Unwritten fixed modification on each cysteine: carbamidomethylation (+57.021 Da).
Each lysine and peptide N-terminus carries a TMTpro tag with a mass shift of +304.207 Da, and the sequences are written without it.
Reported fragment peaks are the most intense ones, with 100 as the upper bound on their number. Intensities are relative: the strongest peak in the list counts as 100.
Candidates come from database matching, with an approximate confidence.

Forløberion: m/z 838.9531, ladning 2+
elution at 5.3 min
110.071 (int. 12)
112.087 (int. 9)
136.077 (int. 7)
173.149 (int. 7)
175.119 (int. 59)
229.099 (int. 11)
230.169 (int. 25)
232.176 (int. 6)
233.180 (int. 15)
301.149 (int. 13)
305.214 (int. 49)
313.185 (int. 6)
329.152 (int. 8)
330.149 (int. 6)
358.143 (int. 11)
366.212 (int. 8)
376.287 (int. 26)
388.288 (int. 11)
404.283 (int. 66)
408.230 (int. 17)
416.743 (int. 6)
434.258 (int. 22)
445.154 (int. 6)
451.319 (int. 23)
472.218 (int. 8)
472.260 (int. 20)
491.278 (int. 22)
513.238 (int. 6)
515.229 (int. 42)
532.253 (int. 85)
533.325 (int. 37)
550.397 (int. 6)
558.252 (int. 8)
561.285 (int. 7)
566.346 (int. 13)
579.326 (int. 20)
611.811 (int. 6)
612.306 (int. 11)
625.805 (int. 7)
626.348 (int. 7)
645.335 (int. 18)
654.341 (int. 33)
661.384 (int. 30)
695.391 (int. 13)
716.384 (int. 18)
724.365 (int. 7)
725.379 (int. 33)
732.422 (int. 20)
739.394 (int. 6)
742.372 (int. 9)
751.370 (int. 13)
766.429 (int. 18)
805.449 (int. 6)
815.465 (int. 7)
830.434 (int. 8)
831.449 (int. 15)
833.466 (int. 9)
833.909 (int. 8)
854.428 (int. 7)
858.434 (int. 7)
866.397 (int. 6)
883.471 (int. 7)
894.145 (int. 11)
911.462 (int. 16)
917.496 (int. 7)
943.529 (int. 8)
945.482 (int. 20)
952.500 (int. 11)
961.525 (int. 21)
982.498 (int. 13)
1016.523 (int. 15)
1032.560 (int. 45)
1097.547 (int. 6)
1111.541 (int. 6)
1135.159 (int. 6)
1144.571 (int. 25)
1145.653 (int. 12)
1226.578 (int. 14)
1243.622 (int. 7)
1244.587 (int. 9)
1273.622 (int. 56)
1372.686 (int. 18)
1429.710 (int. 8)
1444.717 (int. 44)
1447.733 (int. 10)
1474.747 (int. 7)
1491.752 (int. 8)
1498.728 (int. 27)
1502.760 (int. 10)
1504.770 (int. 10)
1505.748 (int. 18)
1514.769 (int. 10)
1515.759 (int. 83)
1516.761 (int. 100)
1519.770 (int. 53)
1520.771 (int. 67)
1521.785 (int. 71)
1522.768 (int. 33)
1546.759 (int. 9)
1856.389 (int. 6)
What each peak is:
y1 +R	175.119
y4 +PME	532.253
y5 +I	645.335
y6 +A	716.384
y8 +TQ	945.482
y9 +A	1016.523
y10 +Q	1144.571
y11 +E	1273.622
b1 +V	404.283
b2 +E	533.325
b3 +Q	661.384
b4 +A	732.422
b5 +T	833.466
b6 +Q	961.525
b7 +A	1032.560
b8 +I	1145.653
y4-NH3	515.229
b5-H2O	815.465
b6-H2O	943.529
a1	376.287
p-NH3^2+	830.434
int QAT	301.149
int QAI	313.185
int PME	358.143
R-NH3 immonium	112.087
whole tag	305.214
Leading candidate: VEQATQAIPMER
Match probability: 99%
Modifications: only the fixed ones
Chemical formula: C65[13C]7H122N18[15N]2O23S
Monoisotopic mass: 1675.8888 Da
Share of listed intensity explained: 37%
Bond coverage: 9 of 11
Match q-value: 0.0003
Protein: Amyloid beta precursor like protein 1 (APLP1, P51693)
Position in protein: 107-118
Protein's organism: Homo sapiens
Order taken from the database: P9-E11
Probable co-eluting peptide: EGYAWAEDK, 2+, precursor 838.94. Ions: y1 451.319, b2 491.278, y2 566.346, b3 654.341, y3 695.391, b4 725.379, y4 766.429, b5 911.462, y5 952.500, b6 982.498, b7 1111.541, y8 1243.622

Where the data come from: Sample from Homo sapiens. Sample details: run type: fraction series; material: spinal cord tissue; extract: high-pH reversed-phase peptide fraction; fraction: 62. Proteins were subjected to digestion with trypsin. Which instrument and fragmentation? Orbitrap Astral and HCD.